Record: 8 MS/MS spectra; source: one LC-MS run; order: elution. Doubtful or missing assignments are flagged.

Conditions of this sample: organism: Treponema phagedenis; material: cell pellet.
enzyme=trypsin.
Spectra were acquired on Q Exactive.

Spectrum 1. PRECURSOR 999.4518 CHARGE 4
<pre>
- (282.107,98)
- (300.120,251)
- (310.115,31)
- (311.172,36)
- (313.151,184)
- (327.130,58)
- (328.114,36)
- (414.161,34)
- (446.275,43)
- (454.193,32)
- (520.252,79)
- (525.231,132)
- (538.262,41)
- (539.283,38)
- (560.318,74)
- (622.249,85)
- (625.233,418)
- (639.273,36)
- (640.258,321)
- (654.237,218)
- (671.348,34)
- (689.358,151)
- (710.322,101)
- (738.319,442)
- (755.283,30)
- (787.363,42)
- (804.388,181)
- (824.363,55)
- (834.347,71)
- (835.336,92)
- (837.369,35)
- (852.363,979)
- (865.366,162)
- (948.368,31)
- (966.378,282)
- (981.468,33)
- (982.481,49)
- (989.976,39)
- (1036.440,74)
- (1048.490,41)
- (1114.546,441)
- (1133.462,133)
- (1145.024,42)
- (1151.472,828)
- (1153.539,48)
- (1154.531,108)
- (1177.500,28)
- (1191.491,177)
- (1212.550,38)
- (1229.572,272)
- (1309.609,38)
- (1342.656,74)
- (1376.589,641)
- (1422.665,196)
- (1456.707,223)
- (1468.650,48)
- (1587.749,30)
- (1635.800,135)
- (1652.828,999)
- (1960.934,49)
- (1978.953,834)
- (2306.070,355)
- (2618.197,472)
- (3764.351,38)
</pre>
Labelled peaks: {"y_4": 446.275, "y_5 +N": 560.318, "y_6 +E": 689.358, "y_7 +D": 804.388, "y_10 +NPV": 1114.546, "y_11 +D": 1229.572, "y_12 +I": 1342.656, "y_13 +N": 1456.707, "y_15 +PV": 1652.828, "y_18 +PND": 1978.953, "y_18++": 989.976, "y_21 +PDD": 2306.070, "y_21++": 1153.539, "y_24 +PNT": 2618.197, "y_24++": 1309.609, "b_3 +HGN(deam)": 310.115, "b_7": 625.233, "b_8 +I": 738.319, "b_9 +N": 852.363, "b_11 +PS": 1036.440, "b_12 +D": 1151.472, "b_15 +PGA": 1376.589, "y_6-H2O": 671.348, "y_7-NH3": 787.363, "y_11-NH3": 1212.550, "y_15-NH3": 1635.800, "y_18-H2O": 1960.934, "y_18-NH3++": 981.468, "y_21-NH3++": 1145.024, "b_9-H2O": 834.347, "b_9-NH3": 835.336, "b_12-H2O": 1133.462, "a_8": 710.322, "a_9": 824.363, "internal PSD-H2O": 282.107, "internal PSD": 300.120, "internal PVN": 311.172, "internal PNT": 313.151, "internal DPN": 327.130, "internal PDD": 328.114, "internal NPSD": 414.161, "internal PSDPG": 454.193, "internal PNTPD": 525.231, "internal PGAPNT": 538.262, "internal PVNID": 539.283, "internal PNTPDD": 640.258, "internal PDDPND": 654.237}
Leading candidate: HGN(deam)GGSNINPSDPGAPNTPDDPNDPVNIDNPVDENGNKK as its M+1 isotope, probability 0.85 / something unlisted, probability 0.15
PTMs: deamidation on N3
Neutral mass: 3993.778 Da (M+1 peak)

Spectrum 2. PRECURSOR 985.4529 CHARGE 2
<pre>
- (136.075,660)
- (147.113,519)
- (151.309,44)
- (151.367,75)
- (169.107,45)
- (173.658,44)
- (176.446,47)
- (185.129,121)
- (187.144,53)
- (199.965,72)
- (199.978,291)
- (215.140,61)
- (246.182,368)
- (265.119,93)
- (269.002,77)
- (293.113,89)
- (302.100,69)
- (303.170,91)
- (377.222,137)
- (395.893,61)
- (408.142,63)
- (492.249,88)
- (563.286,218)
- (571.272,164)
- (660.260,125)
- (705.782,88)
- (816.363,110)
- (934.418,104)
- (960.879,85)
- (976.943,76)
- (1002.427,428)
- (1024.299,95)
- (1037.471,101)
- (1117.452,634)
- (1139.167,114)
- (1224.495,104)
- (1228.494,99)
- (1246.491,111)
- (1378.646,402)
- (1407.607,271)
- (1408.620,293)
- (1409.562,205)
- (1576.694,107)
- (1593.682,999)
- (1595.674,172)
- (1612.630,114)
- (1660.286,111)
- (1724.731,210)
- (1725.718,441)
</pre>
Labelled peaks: {"y_1 +K": 147.113, "y_2 +V": 246.182, "y_3 +M": 377.222, "y_4 +D": 492.249, "y_5 +A": 563.286, "y_12": 1378.646, "b_2 +LA": 185.129, "b_8": 934.418, "b_12": 1407.607, "b_14 +AD": 1593.682, "b_15 +M": 1724.731, "precursor-NH3++": 976.943, "internal YE-CO": 265.119, "internal YE": 293.113, "internal EN(deam)G": 302.100, "internal YEN(deam)": 408.142, "internal PFNDAD": 660.260, "imm(Y)": 136.075, "b_12 M+1": 1408.620}
Leading candidate: LAYEN(deam)GERPFNDADMVK, probability 0.95
PTMs: deamidation on N5
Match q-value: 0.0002
Neutral mass: 1968.891 Da

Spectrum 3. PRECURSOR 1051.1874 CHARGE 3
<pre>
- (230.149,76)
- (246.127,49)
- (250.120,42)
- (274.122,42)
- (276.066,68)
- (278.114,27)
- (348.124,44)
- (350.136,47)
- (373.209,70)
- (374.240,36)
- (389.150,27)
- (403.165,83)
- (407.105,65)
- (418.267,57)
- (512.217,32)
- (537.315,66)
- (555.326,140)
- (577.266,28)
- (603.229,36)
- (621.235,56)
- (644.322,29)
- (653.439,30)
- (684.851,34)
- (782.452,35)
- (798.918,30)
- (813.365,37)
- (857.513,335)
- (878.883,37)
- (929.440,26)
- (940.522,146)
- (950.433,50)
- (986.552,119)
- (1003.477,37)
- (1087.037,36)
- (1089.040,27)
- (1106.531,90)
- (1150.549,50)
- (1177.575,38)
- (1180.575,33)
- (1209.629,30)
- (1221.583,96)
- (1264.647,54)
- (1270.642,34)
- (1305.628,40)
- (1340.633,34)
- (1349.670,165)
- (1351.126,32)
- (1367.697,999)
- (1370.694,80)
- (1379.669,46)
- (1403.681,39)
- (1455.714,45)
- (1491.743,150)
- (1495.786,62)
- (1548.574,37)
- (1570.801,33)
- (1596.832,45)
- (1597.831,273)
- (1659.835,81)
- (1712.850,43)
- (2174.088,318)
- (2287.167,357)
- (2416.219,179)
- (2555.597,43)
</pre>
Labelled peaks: {"y_4": 418.267, "y_5 +H": 555.326, "y_7 +NL": 782.452, "y_9 +SA": 940.522, "y_13": 1270.642, "y_14 +P": 1367.697, "y_15 +K": 1495.786, "y_16 +T": 1596.832, "y_16++": 798.918, "y_22++": 1087.037, "y_25++ +LEL": 1264.647, "b_5": 621.235, "y_5-H2O": 537.315, "y_14-H2O": 1349.670, "b_5-H2O": 603.229, "b_19-NH3++": 1003.477, "internal TMD": 348.124, "internal SDF": 350.136, "internal DC(cam)L": 389.150, "internal C(cam)LE": 403.165, "internal MDC(cam)": 407.105, "y_16 M+1": 1597.831}
Leading candidate: ITMDC(cam)LELGASDFVTKPSGADSANLHTVAK as its M+3 isotope, probability 0.90
PTMs: carbamidomethylation on C5
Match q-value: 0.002
Neutral mass: 3150.540 Da (M+3 peak)

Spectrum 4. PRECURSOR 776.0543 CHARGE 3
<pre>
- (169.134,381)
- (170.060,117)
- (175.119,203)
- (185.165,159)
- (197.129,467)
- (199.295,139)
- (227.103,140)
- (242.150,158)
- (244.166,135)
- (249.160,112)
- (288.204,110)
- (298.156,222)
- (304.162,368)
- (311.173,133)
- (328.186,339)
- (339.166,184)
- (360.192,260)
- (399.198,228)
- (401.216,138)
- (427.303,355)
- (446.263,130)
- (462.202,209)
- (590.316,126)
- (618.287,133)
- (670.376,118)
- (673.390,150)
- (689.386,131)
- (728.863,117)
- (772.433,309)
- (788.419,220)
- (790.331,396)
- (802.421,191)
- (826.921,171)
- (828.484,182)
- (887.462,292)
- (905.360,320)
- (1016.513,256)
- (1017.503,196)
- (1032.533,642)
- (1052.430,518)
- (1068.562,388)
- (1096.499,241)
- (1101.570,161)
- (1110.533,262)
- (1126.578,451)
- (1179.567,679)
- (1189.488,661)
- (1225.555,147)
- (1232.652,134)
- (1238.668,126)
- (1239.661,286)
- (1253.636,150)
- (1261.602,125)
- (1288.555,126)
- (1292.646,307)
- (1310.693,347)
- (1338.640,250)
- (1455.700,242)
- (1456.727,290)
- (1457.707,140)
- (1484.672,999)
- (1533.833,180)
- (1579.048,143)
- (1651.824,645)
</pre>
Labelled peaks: {"y_1 +R": 175.119, "y_2 +E": 304.162, "y_3 +P": 401.216, "y_7": 772.433, "y_8 +D": 887.462, "y_9 +E": 1016.513, "y_10 +Y": 1179.567, "y_11 +L": 1292.646, "y_12 +Y": 1455.700, "y_14 +PV": 1651.824, "b_3 +AIG": 242.150, "b_4-H2O": 339.166, "internal PVY": 360.192}
Leading candidate: AIGDM(ox)GIPVYLYEDAATKPER as its M+1 isotope, probability 0.99
PTMs: oxidation on M5
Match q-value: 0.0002
Neutral mass: 2325.141 Da (M+1 peak)

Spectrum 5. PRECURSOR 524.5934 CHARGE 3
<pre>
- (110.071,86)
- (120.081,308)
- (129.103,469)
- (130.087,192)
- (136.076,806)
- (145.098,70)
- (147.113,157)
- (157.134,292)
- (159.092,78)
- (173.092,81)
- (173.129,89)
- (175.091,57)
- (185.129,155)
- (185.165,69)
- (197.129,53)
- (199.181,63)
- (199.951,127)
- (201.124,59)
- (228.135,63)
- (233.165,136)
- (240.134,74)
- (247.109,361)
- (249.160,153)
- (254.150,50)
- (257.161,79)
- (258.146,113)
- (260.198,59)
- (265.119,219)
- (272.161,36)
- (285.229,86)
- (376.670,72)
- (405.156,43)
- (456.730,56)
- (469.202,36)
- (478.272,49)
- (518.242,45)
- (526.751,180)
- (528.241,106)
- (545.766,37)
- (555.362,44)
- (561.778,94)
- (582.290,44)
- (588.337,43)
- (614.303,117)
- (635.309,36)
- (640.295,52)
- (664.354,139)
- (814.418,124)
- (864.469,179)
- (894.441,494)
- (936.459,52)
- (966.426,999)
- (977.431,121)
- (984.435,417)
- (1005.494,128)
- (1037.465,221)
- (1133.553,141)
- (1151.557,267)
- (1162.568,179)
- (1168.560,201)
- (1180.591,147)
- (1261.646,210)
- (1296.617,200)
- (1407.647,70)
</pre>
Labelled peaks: {"y_1 +K": 147.113, "y_5": 588.337, "y_10": 1180.591, "b_8": 984.435, "b_10 +AL": 1168.560, "y_1-H2O": 129.103, "y_1-NH3": 130.087, "y_2-H2O": 257.161, "y_2-NH3": 258.146, "y_8-NH3++": 469.202, "y_10-NH3++": 582.290, "y_11-H2O": 1261.646, "b_8-H2O": 966.426, "b_9-H2O": 1037.465, "b_12-H2O": 1407.647, "a_2": 265.119, "internal AL-CO": 157.134, "internal AL": 185.129, "internal LN": 228.135, "imm(Y)": 136.076}
Leading candidate: EYVILNVDALEQK and a calcium ion in place of two protons (+37.947 Da), position not fixed by the fragments, probability 0.30 / something unlisted, probability 0.70
Neutral mass: 1570.758 Da

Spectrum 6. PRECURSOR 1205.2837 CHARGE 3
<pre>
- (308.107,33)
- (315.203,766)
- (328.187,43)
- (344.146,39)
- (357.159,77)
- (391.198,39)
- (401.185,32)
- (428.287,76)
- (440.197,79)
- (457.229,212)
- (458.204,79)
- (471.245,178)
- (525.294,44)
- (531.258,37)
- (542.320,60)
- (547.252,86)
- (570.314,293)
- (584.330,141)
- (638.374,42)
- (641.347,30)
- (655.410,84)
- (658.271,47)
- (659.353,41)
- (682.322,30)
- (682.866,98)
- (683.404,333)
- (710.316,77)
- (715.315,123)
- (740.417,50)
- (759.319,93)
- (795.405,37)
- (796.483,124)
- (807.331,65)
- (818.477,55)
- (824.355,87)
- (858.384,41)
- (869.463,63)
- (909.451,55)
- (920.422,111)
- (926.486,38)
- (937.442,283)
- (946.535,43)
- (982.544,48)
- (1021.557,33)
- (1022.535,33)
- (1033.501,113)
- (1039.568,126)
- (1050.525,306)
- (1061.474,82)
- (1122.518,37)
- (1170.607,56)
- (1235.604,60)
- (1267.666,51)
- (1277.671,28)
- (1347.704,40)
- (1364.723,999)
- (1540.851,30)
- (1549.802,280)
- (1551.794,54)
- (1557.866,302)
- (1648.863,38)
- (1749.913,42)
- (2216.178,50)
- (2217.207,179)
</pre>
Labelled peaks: {"y_3 +PAK": 315.203, "y_4 +I": 428.287, "y_6 +NL": 655.410, "y_7 +Y": 818.477, "y_8 +Q": 946.535, "y_12": 1364.723, "y_12++": 682.866, "y_14 +GQ": 1549.802, "y_15 +V": 1648.863, "y_16 +T": 1749.913, "b_3 +IVD": 328.187, "b_4 +E": 457.229, "b_5 +I": 570.314, "b_6 +L": 683.404, "b_7 +L": 796.483, "b_9 +GE": 982.544, "b_10 +G": 1039.568, "b_11 +M": 1170.607, "b_12 +P": 1267.666, "y_12-NH3": 1347.704, "b_10-H2O": 1021.557, "a_5": 542.320, "internal VDE": 344.146, "internal MPQ": 357.159, "internal YNL": 391.198, "internal DEIL": 471.245, "internal PGTYQ": 547.252, "internal PGTYQY": 710.316}
Leading candidate: IVDEILLGEGMPQM(ox)TSMTVGQPGTYQYNLIPAK as its M+3 isotope, probability 0.45 / IVDEILLGEGMPQMTSM(ox)TVGQPGTYQYNLIPAK as its M+3 isotope, probability 0.40
The peaks do not settle the modification site.
Neutral mass: 3612.829 Da (M+3 peak)

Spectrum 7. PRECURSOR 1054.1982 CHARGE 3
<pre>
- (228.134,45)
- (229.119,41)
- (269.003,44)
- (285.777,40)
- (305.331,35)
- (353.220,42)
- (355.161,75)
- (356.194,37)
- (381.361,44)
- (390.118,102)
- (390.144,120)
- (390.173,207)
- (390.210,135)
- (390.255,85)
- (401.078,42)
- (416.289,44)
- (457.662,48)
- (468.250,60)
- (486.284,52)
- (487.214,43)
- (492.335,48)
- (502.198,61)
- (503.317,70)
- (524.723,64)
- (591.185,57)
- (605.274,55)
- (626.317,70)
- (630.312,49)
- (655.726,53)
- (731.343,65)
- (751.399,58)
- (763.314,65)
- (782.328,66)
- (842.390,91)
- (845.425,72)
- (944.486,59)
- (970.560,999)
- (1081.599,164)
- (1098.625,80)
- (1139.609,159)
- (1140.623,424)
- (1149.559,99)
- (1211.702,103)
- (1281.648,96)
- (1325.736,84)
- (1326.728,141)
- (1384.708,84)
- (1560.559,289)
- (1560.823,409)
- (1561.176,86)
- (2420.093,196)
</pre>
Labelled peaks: {"y_4": 416.289, "y_5 +S": 503.317, "y_9": 970.560, "y_10 +Q": 1098.625, "y_11 +L": 1211.702, "y_12 +N(deam)": 1326.728, "b_5": 487.214, "y_5-NH3": 486.284, "y_10-NH3": 1081.599, "b_7-H2O": 763.314, "internal PQE": 355.161, "internal PQEL": 468.250, "internal PQELSA": 626.317}
Leading candidate: SDVNAM(ox)FPETTDLNAVLN(deam)LQPQELSAVVK, probability 0.80 / SDVNAM(ox)FPETTDLN(deam)AVLNLQPQELSAVVK, probability 0.10
Neutral mass: 3159.573 Da

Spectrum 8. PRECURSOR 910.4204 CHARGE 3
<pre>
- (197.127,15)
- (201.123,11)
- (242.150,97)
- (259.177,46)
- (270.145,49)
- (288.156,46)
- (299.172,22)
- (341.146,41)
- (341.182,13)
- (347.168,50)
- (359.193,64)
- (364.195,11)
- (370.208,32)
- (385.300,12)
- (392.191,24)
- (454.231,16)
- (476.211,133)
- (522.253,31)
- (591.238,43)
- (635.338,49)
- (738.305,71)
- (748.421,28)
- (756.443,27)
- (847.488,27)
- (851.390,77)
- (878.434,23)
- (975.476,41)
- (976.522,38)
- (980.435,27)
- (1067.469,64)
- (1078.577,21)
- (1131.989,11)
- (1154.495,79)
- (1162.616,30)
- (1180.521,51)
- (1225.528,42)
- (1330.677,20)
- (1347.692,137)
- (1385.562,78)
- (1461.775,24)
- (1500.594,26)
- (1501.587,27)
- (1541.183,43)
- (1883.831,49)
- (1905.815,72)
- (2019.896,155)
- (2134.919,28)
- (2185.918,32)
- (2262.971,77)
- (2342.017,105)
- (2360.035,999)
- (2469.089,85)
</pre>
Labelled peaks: {"y_3 +GDR": 347.168, "y_4 +E": 476.211, "y_5 +D": 591.238, "y_6 +F": 738.305, "y_7 +L": 851.390, "y_8 +E": 980.435, "y_9 +S": 1067.469, "y_10 +S": 1154.495, "y_11 +A": 1225.528, "y_12 +C(cam)": 1385.562, "y_18": 2019.896, "y_19 +D": 2134.919, "y_21 +GA": 2262.971, "y_21++": 1131.989, "y_22 +P": 2360.035, "y_22++": 1180.521, "b_3 +AGL": 242.150, "b_4 +Q": 370.208, "y_22-H2O": 2342.017, "internal IS": 201.123, "internal GLQ": 299.172, "internal PGAD": 341.146, "internal PGADI": 454.231}
Leading candidate: AGLQPGADISIALDC(cam)ASSELFDEGDR and a sodium ion in place of a proton (+21.982 Da), position not fixed by the fragments, probability 0.90
Neutral mass: 2728.239 Da